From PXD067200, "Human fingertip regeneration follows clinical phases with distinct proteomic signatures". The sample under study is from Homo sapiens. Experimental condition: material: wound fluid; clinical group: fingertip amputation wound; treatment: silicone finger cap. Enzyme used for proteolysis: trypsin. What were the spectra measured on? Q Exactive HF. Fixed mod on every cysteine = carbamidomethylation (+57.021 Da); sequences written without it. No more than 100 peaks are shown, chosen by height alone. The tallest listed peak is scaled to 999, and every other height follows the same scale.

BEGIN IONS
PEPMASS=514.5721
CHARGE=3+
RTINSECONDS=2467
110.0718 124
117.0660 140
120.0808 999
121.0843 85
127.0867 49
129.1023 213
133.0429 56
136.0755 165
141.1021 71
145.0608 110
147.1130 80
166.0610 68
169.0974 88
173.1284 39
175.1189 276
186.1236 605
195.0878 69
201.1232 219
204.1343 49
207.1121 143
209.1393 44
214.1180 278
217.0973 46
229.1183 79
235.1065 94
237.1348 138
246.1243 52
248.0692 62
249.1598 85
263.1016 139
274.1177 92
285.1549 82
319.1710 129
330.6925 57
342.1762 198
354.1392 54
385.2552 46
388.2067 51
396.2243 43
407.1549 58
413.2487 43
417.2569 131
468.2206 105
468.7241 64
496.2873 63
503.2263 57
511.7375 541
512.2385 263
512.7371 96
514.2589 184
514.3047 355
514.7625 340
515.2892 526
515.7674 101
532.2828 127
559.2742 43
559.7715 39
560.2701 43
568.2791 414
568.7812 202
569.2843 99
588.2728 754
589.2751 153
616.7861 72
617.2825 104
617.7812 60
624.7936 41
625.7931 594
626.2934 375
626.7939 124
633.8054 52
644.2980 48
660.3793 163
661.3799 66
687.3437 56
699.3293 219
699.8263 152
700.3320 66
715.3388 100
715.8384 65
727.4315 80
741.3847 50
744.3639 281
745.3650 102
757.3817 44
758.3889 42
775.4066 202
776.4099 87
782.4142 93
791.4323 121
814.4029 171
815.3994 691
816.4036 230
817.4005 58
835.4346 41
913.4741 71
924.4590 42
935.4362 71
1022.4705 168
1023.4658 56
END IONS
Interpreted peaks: y1 +R = 175.1189; y3 +NK = 417.2569; y4 +D = 532.2828; y5 +K = 660.3793; y5++ = 330.6925; y6 +D = 775.4066; y6++ = 388.2067; y7 +C = 935.4362; y7++ = 468.2206; y8 +S = 1022.4705; y8++ = 511.7375; y9++ +I = 568.2791; y10++ +D = 625.7931; y11++ +F = 699.3293; b2 +GS = 145.0608; b4 +FD = 407.1549; y8-NH3++ = 503.2263; y9-H2O++ = 559.2742; y10-H2O++ = 616.7861; y10-NH3++ = 617.2825; b3-H2O = 274.1177; a2 = 117.0660; int(IS-CO) = 173.1284; int(IS) = 201.1232; int(SF-CO) = 207.1121; int(SF-H2O) = 217.0973; int(DI) = 229.1183; int(SF) = 235.1065; int(SC) = 248.0692; int(FD) = 263.1016; imm(F) = 120.0808; imm(C(cam)) = 133.0429; imm(F) isotope = 121.0843; y7++ isotope = 468.7241; y8++ isotope = 512.2385; y8++ 2nd isotope = 512.7371; y9-H2O++ isotope = 559.7715; y9-H2O++ 2nd isotope = 560.2701; y9++ isotope = 568.7812; y9++ 2nd isotope = 569.2843; y10-NH3++ isotope = 617.7812; y10++ isotope = 626.2934; y10++ 2nd isotope = 626.7939; y5 isotope = 661.3799; y11++ isotope = 699.8263; y11++ 2nd isotope = 700.3320; y6 isotope = 776.4099; y8 isotope = 1023.4658
Peptide call: GSFDISCDKDNKR - very strong
Modified residues: only the fixed ones
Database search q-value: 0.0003
Organism: Homo sapiens
Precursor neutral mass: 1540.694 Da
Residues the ladder does not order: G1-S2, N11-K12